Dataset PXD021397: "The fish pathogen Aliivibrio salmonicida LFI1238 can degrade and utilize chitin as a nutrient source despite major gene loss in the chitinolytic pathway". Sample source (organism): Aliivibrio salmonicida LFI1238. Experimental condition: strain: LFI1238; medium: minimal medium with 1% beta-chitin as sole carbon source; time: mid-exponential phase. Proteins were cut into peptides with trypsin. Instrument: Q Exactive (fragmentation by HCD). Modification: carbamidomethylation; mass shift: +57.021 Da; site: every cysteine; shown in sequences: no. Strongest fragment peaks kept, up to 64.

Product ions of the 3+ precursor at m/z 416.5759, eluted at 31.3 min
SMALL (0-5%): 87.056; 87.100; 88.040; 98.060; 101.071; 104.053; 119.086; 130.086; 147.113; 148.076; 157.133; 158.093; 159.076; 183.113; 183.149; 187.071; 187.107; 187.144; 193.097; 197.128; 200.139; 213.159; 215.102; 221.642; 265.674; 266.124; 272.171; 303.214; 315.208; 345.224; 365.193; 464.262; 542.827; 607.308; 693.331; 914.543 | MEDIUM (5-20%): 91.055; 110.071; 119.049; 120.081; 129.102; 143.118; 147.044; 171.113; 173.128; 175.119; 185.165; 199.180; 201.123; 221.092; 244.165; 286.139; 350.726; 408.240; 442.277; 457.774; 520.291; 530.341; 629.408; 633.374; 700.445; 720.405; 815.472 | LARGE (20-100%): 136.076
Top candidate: YGLVDAVLNKR
Confidence: confident
Formula: C56H94N16O16
Precursor mass error: +2.0 ppm
Explained intensity: 61%
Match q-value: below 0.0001
Neutral mass: 1246.706 Da
Stretches of unproven order: L8-N9
Labelled peaks: 87.056 (immonium N); 88.040 (immonium D); 136.076 (immonium Y); 143.118 (internal-GL-CO); 158.093 (y1-NH3); 159.076 (internal-DA-CO); 171.113 (internal-GL); 175.119 (y1); 185.165 (internal-LV-CO); 187.071 (internal-DA); 187.107 (internal-VD-CO); 193.097 (a2); 213.159 (internal-LV); 215.102 (internal-VD); 221.092 (b2); 265.674 (y4++); 286.139 (internal-VDA); 303.214 (y2); 315.208 (y5++); 350.726 (y6++); 408.240 (y7++); 457.774 (y8++); 530.341 (y4); 542.827 (y10++); 629.408 (y5); 700.445 (y6); 815.472 (y7); 914.543 (y8)